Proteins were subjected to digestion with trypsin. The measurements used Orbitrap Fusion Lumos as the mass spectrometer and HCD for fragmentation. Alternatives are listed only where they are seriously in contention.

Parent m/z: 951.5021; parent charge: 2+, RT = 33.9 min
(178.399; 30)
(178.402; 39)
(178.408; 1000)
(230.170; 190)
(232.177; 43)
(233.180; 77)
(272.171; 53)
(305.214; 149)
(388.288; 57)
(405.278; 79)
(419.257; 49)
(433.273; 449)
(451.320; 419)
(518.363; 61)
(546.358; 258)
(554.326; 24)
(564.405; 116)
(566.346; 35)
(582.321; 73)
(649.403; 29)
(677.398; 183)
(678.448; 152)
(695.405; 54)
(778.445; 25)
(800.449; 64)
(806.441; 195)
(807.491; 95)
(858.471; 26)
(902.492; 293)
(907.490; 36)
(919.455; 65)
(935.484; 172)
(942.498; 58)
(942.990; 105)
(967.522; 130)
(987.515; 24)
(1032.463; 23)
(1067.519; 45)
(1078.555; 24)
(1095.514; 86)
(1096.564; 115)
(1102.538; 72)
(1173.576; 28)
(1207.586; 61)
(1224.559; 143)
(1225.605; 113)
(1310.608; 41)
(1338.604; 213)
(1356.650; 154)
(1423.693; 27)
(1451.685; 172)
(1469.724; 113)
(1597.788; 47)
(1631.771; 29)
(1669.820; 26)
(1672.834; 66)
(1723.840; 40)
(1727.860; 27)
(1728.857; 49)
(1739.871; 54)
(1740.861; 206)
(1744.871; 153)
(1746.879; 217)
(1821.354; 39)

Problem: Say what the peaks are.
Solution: 451.320 is y1; 564.405 is y2; 678.448 is y3; 807.491 is y4; 967.522 is y5; 1096.564 is y6; 1225.605 is y7; 1356.650 is y8; 1469.724 is y9; 433.273 is b1; 546.358 is b2; 677.398 is b3; 806.441 is b4; 935.484 is b5; 1095.514 is b6; 1224.559 is b7; 1338.604 is b8; 1451.685 is b9; 1078.555 is y6-H2O; 1207.586 is y7-H2O; 405.278 is a1; 518.363 is a2; 649.403 is a3; 778.445 is a4; 907.490 is a5; 1067.519 is a6; 1310.608 is a8; 1423.693 is a9; 942.498 is precursor-H2O++; 942.990 is precursor-NH3++; 305.214 is whole tag

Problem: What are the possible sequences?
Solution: (+304.21)-QIMEEC(+57.02)ENLK(+304.21), 99%

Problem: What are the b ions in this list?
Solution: b1, b2, b3, b4, b5, b6, b7, b8 and b9.

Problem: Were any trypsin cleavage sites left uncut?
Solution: There are none.

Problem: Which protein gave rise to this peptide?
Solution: Thyroid receptor-interacting protein 11 (TRIP11, Q15643), residues 345 to 354.

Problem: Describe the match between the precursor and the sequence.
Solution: m/z calculated: 951.5015. Resulting error: +0.7 ppm.